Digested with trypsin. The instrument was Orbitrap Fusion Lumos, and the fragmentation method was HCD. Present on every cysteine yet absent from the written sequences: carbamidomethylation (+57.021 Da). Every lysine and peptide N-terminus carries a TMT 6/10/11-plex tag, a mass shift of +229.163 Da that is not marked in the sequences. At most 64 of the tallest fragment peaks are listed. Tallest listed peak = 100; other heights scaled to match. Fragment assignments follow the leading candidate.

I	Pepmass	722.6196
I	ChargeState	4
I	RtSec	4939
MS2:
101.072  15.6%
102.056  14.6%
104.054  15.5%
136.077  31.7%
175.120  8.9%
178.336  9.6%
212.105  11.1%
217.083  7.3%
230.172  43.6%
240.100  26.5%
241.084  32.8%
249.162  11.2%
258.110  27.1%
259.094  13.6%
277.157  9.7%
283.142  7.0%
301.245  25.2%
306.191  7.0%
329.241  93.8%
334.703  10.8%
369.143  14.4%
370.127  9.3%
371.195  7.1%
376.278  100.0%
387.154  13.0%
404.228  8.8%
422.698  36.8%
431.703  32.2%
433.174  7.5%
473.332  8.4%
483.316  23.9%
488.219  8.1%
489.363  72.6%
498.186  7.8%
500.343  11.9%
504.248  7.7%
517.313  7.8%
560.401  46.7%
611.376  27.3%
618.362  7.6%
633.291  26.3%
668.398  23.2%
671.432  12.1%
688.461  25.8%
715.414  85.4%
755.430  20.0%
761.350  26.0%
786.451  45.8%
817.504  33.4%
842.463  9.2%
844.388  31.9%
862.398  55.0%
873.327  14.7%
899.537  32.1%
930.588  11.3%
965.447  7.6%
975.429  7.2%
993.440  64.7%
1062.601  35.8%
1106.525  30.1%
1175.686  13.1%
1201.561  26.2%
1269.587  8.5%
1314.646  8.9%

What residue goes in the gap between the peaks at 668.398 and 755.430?
The residue mass of serine (S) is 87.032, which matches the gap of 87.032.

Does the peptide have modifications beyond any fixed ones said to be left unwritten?
Negative.

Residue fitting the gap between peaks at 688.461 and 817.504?
Here the gap is 129.043, a match for glutamate (E) with its residue mass of 129.043.

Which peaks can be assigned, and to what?
376.278 y1 +K, 489.363 y2 +I, 560.401 y3 +A, 688.461 y4 +Q, 817.504 y5 +E, 930.588 y6 +I, 329.241 b1 +V, 483.316 b3 +PG, 611.376 b4 +Q, 668.398 b5 +G, 755.430 b6 +S, 842.463 b7 +S, 1201.561 b10 +EDD, 1314.646 b11 +L, 671.432 y4-NH3, 301.245 a1, 283.142 PGQ internal, 369.143 QEE-H2O internal, 371.195 LQE internal, 387.154 QEE internal, 101.072 imm Q, 102.056 imm E, 230.172 cleaved tag

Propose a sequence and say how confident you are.
#1 VPGQGSSEDDLQEEEQIEQAIK	high
Probably co-isolated: GCGEQTMIYLAPTLAASR (3+), giving 175.120 y1, 404.228 y4, 504.248 b3, 517.313 y5, 618.362 y6, 633.291 b4, 715.414 y7, 761.350 b5, 786.451 y8, 862.398 b6, 899.537 y9, 993.440 b7, 1062.601 y10, 1106.525 b8, 1175.686 y11, 1269.587 b9